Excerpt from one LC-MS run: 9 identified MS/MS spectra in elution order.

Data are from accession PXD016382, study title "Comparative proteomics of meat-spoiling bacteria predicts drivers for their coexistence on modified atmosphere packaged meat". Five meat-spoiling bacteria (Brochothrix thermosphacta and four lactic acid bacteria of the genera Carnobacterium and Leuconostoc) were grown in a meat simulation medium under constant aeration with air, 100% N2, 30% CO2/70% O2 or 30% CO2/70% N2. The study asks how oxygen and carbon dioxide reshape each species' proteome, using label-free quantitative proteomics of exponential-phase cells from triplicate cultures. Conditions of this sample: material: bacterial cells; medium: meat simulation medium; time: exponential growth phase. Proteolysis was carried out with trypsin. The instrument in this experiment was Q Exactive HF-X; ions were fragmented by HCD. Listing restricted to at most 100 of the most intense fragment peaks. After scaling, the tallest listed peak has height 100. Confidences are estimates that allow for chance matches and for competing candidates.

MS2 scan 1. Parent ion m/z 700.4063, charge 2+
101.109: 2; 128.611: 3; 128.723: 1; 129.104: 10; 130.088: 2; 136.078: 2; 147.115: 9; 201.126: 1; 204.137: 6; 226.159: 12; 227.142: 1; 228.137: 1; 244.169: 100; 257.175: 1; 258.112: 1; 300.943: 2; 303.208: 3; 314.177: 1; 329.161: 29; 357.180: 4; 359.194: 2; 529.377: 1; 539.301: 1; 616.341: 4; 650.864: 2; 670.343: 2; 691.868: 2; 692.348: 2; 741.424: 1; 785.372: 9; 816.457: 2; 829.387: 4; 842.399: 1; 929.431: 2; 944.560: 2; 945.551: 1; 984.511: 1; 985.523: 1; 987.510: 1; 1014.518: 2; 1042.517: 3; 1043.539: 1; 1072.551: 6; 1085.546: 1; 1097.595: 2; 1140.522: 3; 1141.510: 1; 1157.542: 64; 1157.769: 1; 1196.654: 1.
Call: VGAEVKDGDLLVGK
Est. probability: 0.90
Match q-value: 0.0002; Source protein: DNA-directed RNA polymerase subunit beta (rpoB, A0A1D2JV75); Residues whose order the peaks leave open: G2-A3, D7-D9
Matched peaks: 147.12 -> y(1), 204.14 -> y(2), 303.21 -> y(3), 529.38 -> y(5), 816.46 -> y(8), 944.56 -> y(9), 650.86 -> y(13)^2+, 228.14 -> b(3), 357.18 -> b(4), 984.51 -> b(10), 1097.60 -> b(11), 1196.65 -> b(12), 130.09 -> y(1)-17, 129.10 -> a(2), 101.11 -> immonium K
Probably co-isolated: RGDPLMDGSIDPK, 2+, precursor 700.86. Ions: 244.17 -> y(2), 329.16 -> b(3), 359.19 -> y(3), 539.30 -> b(5), 616.34 -> y(6), 670.34 -> b(6), 785.37 -> b(7), 929.43 -> b(9), 1042.52 -> b(10), 1072.55 -> y(10), 1157.54 -> b(11)

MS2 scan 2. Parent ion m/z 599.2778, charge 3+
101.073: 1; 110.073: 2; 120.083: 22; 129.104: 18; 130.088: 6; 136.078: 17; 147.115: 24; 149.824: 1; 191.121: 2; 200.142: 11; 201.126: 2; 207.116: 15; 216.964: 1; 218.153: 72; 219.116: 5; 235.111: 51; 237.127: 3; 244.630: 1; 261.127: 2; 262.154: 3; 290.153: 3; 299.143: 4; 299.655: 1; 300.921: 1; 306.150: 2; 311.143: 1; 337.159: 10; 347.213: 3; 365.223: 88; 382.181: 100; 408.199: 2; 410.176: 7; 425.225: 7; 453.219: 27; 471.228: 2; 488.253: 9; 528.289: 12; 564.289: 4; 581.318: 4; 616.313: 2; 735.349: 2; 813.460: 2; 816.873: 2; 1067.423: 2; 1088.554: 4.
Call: YYDEHPDFIQPESR
Est. probability: 0.90
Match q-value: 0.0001; Source protein: Methionine--tRNA ligase (metS, A0A1D2KGM5); Residues whose order the peaks leave open: D3-H5, P6-F8, P11-E12, S13-R14
Matched peaks: 262.15 -> y(2), 488.25 -> y(4), 244.63 -> y(4)^2+, 616.31 -> y(5), 1088.55 -> y(9), 735.35 -> y(12)^2+, 816.87 -> y(13)^2+, 1067.42 -> b(8), 471.23 -> y(4)-17, 299.66 -> y(5)-18^2+, 299.14 -> a(2), 101.07 -> immonium Q, 110.07 -> immonium H, 120.08 -> immonium F, 136.08 -> immonium Y

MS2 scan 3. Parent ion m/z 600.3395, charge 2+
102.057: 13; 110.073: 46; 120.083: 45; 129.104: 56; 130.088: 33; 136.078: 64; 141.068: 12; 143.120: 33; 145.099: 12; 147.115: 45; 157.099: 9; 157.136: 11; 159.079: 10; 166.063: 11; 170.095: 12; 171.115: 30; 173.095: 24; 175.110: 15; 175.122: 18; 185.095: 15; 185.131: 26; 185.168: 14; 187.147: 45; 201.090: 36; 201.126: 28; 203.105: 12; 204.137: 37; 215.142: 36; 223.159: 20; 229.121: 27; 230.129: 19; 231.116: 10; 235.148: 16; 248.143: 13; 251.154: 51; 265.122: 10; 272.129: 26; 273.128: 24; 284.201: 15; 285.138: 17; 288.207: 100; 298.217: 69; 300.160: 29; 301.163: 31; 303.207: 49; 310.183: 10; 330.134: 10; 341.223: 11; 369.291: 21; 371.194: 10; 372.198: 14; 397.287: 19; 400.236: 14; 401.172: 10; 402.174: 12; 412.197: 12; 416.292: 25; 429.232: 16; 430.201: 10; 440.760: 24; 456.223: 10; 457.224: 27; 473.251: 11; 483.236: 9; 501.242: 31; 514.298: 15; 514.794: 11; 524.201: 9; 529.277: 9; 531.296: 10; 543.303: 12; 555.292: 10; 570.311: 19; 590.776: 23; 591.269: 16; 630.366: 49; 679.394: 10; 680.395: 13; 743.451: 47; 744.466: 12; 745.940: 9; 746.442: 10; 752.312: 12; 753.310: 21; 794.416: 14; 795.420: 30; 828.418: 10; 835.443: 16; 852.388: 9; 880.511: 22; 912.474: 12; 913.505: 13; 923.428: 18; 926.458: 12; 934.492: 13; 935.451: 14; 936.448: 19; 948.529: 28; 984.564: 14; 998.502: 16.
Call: TAFHIVQDLR
Est. probability: 0.99
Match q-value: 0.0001; Source protein: ABC transporter ATP-binding protein (exp, A0A1D2LNV4); Residues whose order the peaks leave open: T1-A2, Q7-D8
Matched peaks: 175.12 -> y(1), 288.21 -> y(2), 531.30 -> y(4), 630.37 -> y(5), 743.45 -> y(6), 880.51 -> y(7), 440.76 -> y(7)^2+, 514.30 -> y(8)^2+, 173.10 -> b(2), 457.22 -> b(4), 570.31 -> b(5), 912.47 -> b(8), 145.10 -> a(2), 429.23 -> a(4), 341.22 -> IVQ internal, 110.07 -> immonium H, 120.08 -> immonium F

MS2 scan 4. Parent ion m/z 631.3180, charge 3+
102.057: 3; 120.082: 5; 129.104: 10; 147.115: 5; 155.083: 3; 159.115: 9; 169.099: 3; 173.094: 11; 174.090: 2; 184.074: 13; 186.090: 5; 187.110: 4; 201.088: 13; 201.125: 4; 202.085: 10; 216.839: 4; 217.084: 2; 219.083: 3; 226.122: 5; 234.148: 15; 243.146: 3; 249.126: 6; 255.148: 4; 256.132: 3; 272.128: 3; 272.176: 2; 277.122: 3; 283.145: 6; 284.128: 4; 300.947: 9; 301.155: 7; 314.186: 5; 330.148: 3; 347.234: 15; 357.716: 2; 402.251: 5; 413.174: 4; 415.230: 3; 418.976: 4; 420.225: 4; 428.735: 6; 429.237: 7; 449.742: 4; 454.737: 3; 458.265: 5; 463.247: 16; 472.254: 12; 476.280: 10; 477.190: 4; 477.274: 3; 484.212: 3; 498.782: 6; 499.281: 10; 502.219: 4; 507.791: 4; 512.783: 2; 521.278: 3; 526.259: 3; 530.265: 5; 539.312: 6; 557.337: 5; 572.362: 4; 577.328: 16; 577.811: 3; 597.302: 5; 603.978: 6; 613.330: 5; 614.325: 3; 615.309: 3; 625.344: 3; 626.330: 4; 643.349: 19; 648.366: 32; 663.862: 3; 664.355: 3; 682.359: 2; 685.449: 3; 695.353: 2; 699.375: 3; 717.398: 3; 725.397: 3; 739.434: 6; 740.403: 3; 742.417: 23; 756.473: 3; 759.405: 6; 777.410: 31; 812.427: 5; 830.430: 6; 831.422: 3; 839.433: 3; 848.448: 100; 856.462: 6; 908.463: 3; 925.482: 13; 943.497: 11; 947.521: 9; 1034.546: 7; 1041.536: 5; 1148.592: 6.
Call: EFAM[Oxidation]ATALNGMSLHGGLR
Est. probability: 0.90
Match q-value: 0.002; Source protein: Transketolase (tkt, A0A1D2K664); Residues whose order the peaks leave open: E1-F2, A3-M4, N9-M11, S12-L13, G15-R18
Matched peaks: 402.25 -> y(4), 539.31 -> y(5), 739.43 -> y(7), 1041.54 -> y(10), 521.28 -> y(10)^2+, 577.81 -> y(11)^2+, 613.33 -> y(12)^2+, 663.86 -> y(13)^2+, 699.38 -> y(14)^2+, 277.12 -> b(2), 330.15 -> b(3)-18, 477.19 -> b(4)-18, 102.06 -> a(1), 249.13 -> a(2), 120.08 -> immonium F
Probably co-isolated: ANKTDLVNSVAEATELSK, 3+, precursor 630.67. Ions: 147.12 -> y(1), 186.09 -> b(2), 234.15 -> y(2), 314.19 -> b(3), 347.23 -> y(3), 476.28 -> y(4), 530.27 -> b(5), 577.33 -> y(5), 643.35 -> b(6), 648.37 -> y(6), 742.42 -> b(7), 777.41 -> y(7), 848.45 -> y(8), 856.46 -> b(8), 943.50 -> b(9), 947.52 -> y(9), 1034.55 -> y(10), 1148.59 -> y(11)

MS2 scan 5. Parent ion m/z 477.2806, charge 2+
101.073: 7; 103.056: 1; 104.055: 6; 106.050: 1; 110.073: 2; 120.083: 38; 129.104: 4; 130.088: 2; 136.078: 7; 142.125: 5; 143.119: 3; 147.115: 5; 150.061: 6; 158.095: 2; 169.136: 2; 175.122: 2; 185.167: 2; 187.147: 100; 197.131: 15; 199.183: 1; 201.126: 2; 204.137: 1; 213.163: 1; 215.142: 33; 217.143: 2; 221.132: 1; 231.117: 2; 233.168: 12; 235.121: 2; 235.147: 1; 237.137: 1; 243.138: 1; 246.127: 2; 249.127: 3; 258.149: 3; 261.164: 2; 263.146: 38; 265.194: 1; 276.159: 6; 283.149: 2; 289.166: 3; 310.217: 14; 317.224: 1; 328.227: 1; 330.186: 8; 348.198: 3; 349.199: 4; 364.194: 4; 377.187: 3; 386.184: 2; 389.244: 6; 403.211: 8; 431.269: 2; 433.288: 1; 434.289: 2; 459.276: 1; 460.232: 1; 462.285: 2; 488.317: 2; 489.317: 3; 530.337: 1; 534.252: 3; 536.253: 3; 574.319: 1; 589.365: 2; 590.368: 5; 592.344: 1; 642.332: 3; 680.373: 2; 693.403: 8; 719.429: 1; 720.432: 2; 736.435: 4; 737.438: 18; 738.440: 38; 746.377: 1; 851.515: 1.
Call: FIYVNLGK
Est. probability: 0.90
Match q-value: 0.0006; Source protein: Transcription termination/antitermination protein NusA (nusA, A0A1D2LU93); Residues whose order the peaks leave open: F1-I2
Matched peaks: 147.12 -> y(1), 204.14 -> y(2), 317.22 -> y(3), 431.27 -> y(4), 530.34 -> y(5), 693.40 -> y(6), 261.16 -> b(2), 129.10 -> y(1)-18, 130.09 -> y(1)-17, 233.17 -> a(2), 120.08 -> immonium F, 136.08 -> immonium Y
Probably co-isolated: TIFTVIEK, 2+, precursor 475.79. Ions: 215.14 -> b(2), 276.16 -> y(2), 389.24 -> y(3), 488.32 -> y(4), 589.37 -> y(5), 736.44 -> y(6)

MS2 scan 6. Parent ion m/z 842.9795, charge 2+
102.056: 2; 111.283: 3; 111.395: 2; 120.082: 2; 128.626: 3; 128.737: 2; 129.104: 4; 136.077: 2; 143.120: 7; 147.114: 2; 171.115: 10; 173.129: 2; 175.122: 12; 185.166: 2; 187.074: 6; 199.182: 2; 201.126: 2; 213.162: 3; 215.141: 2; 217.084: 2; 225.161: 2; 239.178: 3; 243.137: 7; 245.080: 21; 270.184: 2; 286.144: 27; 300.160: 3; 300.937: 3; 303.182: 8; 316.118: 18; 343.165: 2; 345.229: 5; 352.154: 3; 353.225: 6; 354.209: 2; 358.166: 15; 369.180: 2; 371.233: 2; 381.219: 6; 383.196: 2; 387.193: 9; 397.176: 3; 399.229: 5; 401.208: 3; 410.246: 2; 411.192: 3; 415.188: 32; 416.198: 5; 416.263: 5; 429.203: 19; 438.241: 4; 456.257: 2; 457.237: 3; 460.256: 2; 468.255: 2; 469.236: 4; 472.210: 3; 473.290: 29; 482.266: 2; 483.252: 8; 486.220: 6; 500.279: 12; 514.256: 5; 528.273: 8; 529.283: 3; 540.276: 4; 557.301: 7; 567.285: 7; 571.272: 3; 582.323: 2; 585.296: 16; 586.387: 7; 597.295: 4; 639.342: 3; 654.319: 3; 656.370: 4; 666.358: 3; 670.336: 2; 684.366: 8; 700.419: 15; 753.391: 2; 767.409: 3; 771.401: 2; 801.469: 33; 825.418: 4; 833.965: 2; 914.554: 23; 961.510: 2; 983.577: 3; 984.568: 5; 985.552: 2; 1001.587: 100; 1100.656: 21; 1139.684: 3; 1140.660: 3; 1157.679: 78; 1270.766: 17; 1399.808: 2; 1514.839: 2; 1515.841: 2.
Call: VADELGVSLTNIGLQR
Est. probability: 0.99
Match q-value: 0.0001; Source protein: Putative ribose-phosphate pyrophosphokinase (prs, A0A2X0S8N4); Residues whose order the peaks leave open: V1-A2, N11-I12
Matched peaks: 175.12 -> y(1), 303.18 -> y(2), 416.26 -> y(3), 473.29 -> y(4), 700.42 -> y(6), 801.47 -> y(7), 914.55 -> y(8), 1001.59 -> y(9), 1100.66 -> y(10), 1157.68 -> y(11), 1270.77 -> y(12), 1399.81 -> y(13), 1514.84 -> y(14), 171.12 -> b(2), 286.14 -> b(3), 415.19 -> b(4), 528.27 -> b(5), 585.30 -> b(6), 684.37 -> b(7), 771.40 -> b(8), 983.58 -> y(9)-18, 984.57 -> y(9)-17, 1140.66 -> y(11)-17, 397.18 -> b(4)-18, 567.29 -> b(6)-18, 666.36 -> b(7)-18, 753.39 -> b(8)-18, 143.12 -> a(2), 387.19 -> a(4), 500.28 -> a(5), 557.30 -> a(6), 656.37 -> a(7), 833.97 -> parent-18^2+, 173.13 -> SL-28 internal, 187.07 -> AD internal, 201.13 -> SL internal, 215.14 -> LT internal, 217.08 -> DE-28 internal, 243.14 -> EL internal, 245.08 -> DE internal, 270.18 -> LGV internal, 300.16 -> ELG internal, 316.12 -> ADE internal, 358.17 -> DEL internal, 399.23 -> ELGV internal, 429.20 -> ADEL internal, 102.06 -> immonium E, 1515.84 -> y(14) isotope

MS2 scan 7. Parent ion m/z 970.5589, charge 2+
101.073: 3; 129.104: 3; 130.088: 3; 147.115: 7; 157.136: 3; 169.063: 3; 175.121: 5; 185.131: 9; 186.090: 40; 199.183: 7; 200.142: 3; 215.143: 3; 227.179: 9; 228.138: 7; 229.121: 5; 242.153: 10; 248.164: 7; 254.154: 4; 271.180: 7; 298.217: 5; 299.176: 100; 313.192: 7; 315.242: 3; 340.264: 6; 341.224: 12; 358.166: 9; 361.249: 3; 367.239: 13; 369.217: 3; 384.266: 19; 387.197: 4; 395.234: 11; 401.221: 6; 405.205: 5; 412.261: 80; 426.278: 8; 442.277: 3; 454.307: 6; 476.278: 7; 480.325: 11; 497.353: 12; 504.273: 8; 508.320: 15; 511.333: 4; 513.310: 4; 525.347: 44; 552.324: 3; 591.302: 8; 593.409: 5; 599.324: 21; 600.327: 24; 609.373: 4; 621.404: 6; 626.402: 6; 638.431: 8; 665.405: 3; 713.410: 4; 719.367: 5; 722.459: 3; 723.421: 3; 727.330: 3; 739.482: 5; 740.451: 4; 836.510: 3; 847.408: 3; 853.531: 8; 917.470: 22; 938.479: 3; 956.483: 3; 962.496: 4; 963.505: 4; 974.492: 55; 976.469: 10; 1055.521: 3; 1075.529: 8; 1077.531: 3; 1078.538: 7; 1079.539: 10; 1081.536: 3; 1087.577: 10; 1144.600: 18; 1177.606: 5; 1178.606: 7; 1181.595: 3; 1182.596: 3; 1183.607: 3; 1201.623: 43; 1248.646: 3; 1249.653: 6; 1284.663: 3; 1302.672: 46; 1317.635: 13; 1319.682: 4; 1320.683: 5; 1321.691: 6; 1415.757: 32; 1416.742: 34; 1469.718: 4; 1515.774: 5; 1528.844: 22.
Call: ANLIIITGGLGPTQDDLTK
Est. probability: 0.90
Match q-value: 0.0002; Source protein: Putative competence-damage inducible protein (cinA, A0A1D2L7N7); Residues whose order the peaks leave open: A1-N2, P12-T13
Matched peaks: 147.12 -> y(1), 248.16 -> y(2), 361.25 -> y(3), 476.28 -> y(4), 591.30 -> y(5), 719.37 -> y(6), 917.47 -> y(8), 974.49 -> y(9), 1087.58 -> y(10), 1144.60 -> y(11), 1201.62 -> y(12), 1302.67 -> y(13), 1415.76 -> y(14), 1528.84 -> y(15), 186.09 -> b(2), 299.18 -> b(3), 412.26 -> b(4), 525.35 -> b(5), 638.43 -> b(6), 739.48 -> b(7), 853.53 -> b(9), 129.10 -> y(1)-18, 130.09 -> y(1)-17, 956.48 -> y(9)-18, 1183.61 -> y(12)-18, 1284.66 -> y(13)-18, 169.06 -> b(2)-17, 395.23 -> b(4)-17, 508.32 -> b(5)-17, 621.40 -> b(6)-17, 722.46 -> b(7)-17, 271.18 -> a(3), 384.27 -> a(4), 497.35 -> a(5), 199.18 -> LI-28 internal, 200.14 -> NL-28 internal, 215.14 -> IT internal, 227.18 -> LI internal, 228.14 -> NL internal, 229.12 -> DL internal, 340.26 -> LII internal, 341.22 -> NLI internal, 369.22 -> LGPT internal, 454.31 -> NLII internal, 101.07 -> immonium Q

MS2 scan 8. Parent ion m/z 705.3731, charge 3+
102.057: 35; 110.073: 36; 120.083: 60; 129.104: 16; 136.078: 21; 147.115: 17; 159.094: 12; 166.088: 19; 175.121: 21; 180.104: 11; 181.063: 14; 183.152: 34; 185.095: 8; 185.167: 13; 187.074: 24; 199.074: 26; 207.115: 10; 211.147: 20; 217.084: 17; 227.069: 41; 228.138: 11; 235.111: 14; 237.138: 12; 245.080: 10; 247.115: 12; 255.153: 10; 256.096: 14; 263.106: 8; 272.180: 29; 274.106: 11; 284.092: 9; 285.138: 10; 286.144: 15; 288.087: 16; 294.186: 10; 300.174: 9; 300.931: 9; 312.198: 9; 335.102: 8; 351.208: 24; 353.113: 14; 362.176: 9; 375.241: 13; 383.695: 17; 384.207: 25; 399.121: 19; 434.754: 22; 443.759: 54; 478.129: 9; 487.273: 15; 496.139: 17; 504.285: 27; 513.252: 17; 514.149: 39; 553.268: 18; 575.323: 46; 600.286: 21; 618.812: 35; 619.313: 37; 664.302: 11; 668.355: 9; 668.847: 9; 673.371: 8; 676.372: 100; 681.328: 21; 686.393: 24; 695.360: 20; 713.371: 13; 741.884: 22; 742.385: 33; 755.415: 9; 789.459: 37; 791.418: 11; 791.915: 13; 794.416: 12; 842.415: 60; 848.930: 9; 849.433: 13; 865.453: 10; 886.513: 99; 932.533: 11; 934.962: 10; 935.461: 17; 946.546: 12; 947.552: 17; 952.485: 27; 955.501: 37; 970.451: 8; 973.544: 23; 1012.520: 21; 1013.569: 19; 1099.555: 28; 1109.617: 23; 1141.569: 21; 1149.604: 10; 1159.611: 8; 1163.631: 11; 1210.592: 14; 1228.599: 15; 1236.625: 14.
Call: DFIHSIEIGESPLTAESIR
Est. probability: 0.99
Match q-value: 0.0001; Residues whose order the peaks leave open: D1-F2, I3-H4, S17-I18
Matched peaks: 175.12 -> y(1), 375.24 -> y(3), 504.29 -> y(4), 575.32 -> y(5), 676.37 -> y(6), 789.46 -> y(7), 886.51 -> y(8), 443.76 -> y(8)^2+, 973.54 -> y(9), 487.27 -> y(9)^2+, 1159.61 -> y(11), 263.11 -> b(2), 513.25 -> b(4), 600.29 -> b(5), 713.37 -> b(6), 842.42 -> b(7), 955.50 -> b(8), 1012.52 -> b(9), 1141.57 -> b(10), 1228.60 -> b(11), 434.75 -> y(8)-18^2+, 695.36 -> b(6)-18, 1210.59 -> b(11)-18, 235.11 -> a(2), 183.15 -> PL-28 internal, 185.10 -> SP internal, 187.07 -> GE internal, 199.07 -> ES-18 internal, 211.15 -> PL internal, 217.08 -> ES internal, 256.10 -> GES-18 internal, 274.11 -> GES internal, 294.19 -> PLT-18 internal, 312.20 -> PLT internal, 102.06 -> immonium E, 110.07 -> immonium H, 120.08 -> immonium F

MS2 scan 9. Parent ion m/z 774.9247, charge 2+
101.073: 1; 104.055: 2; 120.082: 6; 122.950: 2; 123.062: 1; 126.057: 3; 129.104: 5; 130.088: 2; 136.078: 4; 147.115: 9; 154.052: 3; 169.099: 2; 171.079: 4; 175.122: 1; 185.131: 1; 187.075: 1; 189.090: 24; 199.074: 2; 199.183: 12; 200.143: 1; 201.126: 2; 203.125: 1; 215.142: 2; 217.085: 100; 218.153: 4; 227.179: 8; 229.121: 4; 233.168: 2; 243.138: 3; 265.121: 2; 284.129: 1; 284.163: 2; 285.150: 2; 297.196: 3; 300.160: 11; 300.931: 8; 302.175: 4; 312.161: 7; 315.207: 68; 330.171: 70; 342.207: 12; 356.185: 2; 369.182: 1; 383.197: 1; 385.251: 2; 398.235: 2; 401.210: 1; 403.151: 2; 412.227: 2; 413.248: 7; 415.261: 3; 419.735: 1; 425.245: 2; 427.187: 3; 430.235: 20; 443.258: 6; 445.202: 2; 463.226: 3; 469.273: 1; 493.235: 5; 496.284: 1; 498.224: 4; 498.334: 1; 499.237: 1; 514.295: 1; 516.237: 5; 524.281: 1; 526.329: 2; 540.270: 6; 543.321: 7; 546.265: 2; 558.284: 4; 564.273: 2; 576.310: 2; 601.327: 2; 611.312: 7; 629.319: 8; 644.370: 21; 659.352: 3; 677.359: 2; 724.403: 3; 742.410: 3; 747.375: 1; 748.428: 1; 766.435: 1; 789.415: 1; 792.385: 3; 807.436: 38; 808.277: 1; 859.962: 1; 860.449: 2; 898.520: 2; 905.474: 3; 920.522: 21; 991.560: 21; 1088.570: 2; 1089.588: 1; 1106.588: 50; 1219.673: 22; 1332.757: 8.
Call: SELLDALYTLDPAK
Est. probability: 0.99
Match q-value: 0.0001; Source protein: DNA phosphorothioation-dependent restriction protein DptF (dptF, A0A1D2LKS2); Residues whose order the peaks leave open: S1-E2
Matched peaks: 147.12 -> y(1), 218.15 -> y(2), 315.21 -> y(3), 430.24 -> y(4), 543.32 -> y(5), 644.37 -> y(6), 807.44 -> y(7), 920.52 -> y(8), 991.56 -> y(9), 496.28 -> y(9)^2+, 1106.59 -> y(10), 1219.67 -> y(11), 1332.76 -> y(12), 217.09 -> b(2), 330.17 -> b(3), 443.26 -> b(4), 558.28 -> b(5), 629.32 -> b(6), 742.41 -> b(7), 905.47 -> b(8), 129.10 -> y(1)-18, 130.09 -> y(1)-17, 200.14 -> y(2)-18, 201.13 -> y(2)-17, 297.20 -> y(3)-18, 412.23 -> y(4)-18, 1088.57 -> y(10)-18, 199.07 -> b(2)-18, 312.16 -> b(3)-18, 425.25 -> b(4)-18, 540.27 -> b(5)-18, 611.31 -> b(6)-18, 724.40 -> b(7)-18, 189.09 -> a(2), 302.18 -> a(3), 415.26 -> a(4), 601.33 -> a(6), 169.10 -> PA internal, 185.13 -> AL internal, 187.08 -> DA internal, 199.18 -> LL-28 internal, 215.14 -> TL internal, 227.18 -> LL internal, 229.12 -> LD internal, 243.14 -> EL internal, 265.12 -> YT internal, 284.13 -> DPA internal, 300.16 -> LDA internal, 342.21 -> LLD internal, 413.25 -> LLDA internal, 463.23 -> DALY internal, 493.24 -> YTLD internal, 136.08 -> immonium Y